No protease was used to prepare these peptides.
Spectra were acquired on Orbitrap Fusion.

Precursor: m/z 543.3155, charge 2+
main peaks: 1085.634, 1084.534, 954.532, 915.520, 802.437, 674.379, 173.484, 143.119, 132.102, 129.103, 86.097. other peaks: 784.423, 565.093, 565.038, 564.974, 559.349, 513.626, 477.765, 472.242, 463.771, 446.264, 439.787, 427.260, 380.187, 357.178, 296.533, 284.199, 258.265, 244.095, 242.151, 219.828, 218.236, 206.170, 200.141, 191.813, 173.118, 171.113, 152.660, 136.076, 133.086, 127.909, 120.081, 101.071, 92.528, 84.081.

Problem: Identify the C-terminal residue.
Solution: Residue: leucine or isoleucine (L/I).

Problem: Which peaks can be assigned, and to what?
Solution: {"imm. K-NH3": 84.081, "imm. L/I": 86.097, "imm. Q": 101.071, "y1+": 132.102, "a2+": 143.119, "b2+": 171.113, "internal-LQ": 242.151, "internal-QD": 244.095, "b3+": 284.199, "internal-LQD": 357.178, "y4+": 446.264, "internal-DIKD": 472.242, "b9++": 477.765, "y5+": 559.349, "y6+": 674.379, "y7-H2O+": 784.423, "y7+": 802.437, "y8+": 915.520, "b9+": 954.532, "precursor+": 1085.634}

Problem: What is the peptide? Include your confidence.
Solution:
- GLLQDIKDAL [0.99]

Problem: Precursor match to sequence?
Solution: The expected m/z is 543.3137, making the error +3.3 ppm.

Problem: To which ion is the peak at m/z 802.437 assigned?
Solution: Peak m/z 802.437 -> y7+: the last 7 residues (QDIKDAL), charge 1+.

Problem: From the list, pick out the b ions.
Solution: b2, b3 and b9.